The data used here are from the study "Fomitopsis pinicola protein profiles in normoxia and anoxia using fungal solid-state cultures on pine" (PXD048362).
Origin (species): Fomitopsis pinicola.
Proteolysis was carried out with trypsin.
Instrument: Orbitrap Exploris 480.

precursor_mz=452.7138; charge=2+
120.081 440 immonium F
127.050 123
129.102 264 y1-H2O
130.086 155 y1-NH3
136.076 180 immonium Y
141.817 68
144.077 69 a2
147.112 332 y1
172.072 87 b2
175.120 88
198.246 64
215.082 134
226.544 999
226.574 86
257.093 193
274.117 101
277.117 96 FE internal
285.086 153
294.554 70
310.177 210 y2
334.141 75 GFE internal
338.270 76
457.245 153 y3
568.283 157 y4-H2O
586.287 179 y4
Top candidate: NGFEFYK (99%)
Elemental formula: C44H57N9O12
Explained intensity: 53%
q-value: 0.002
From protein: Terpene cyclase/mutase family member (FOMPIDRAFT_1023482, S8FHP1)
Stretches of unproven order: N1-G2